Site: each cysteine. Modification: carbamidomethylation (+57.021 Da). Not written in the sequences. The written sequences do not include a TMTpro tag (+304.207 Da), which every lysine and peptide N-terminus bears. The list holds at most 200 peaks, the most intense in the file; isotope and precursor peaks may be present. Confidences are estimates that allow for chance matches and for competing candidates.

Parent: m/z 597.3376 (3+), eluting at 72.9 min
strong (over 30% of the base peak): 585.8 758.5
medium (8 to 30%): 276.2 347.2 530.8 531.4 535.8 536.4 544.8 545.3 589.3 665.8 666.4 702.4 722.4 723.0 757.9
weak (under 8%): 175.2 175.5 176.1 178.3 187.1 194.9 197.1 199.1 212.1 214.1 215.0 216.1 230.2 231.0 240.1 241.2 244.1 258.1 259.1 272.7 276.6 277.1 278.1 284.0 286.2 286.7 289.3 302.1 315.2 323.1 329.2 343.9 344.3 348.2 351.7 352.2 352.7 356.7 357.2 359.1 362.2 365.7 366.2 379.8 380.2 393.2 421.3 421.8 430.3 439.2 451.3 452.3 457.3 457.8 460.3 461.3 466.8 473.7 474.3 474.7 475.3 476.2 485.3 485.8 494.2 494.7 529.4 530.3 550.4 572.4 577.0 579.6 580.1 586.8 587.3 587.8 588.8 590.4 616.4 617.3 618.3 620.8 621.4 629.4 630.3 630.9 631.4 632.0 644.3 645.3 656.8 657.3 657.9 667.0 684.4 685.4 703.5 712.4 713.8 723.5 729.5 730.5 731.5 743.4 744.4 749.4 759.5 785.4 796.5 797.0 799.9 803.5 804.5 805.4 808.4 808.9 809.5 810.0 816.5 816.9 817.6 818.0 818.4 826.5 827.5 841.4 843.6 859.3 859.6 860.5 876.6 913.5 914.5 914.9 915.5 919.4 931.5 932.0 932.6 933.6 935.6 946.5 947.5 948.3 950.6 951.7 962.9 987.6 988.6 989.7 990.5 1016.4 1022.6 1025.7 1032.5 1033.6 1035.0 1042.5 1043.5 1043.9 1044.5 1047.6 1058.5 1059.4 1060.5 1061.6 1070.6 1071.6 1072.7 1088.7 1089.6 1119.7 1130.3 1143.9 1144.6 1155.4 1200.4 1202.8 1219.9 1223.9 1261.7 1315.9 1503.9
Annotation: y(2) = 276.2; y(3) = 347.2; y(4) = 460.3; y(5) = 589.3; y(6) = 702.4; y(7) = 803.5; y(8) = 931.5; y(9)++ = 530.8; b(3) = 572.4; b(4) = 629.4; b(5) = 730.5; b(8)++ = 544.8; b(10)++ = 665.8; b(11)++ = 722.4; b(12)++ = 757.9; y(8)-NH3 = 914.5; y(8)-H2O++ = 457.3; b(7)-H2O++ = 485.3; b(8)-H2O++ = 535.8; y(4) M+1 = 461.3; y(5) M+1 = 590.4; b(5) M+1 = 731.5
Likeliest peptide: GPLGTEQTLELATR (prob. 99%)
Modifications: only the fixed ones | Chemical formula: C71[13C]7H133N19[15N]2O26 | Calculated mass: 1788.9906 Da | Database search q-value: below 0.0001 | Source protein: Mycothiol-dependent maleylpyruvate isomerase metal-binding domain-containing protein (KY5_4139c, A0A291QCD9) | Location: 126-139 | Protein's organism: Streptomyces formicae | Measured neutral mass: 1788.991 Da

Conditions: The origin of the sample is Streptomyces formicae. The sample: material: whole-cell biomass; medium: SFM agar; time: 5 days growth. The digesting enzyme was trypsin. MS/MS on Orbitrap Eclipse, fragmentation by CID. Fragments were measured at unit resolution, so match them within 0.5 m/z.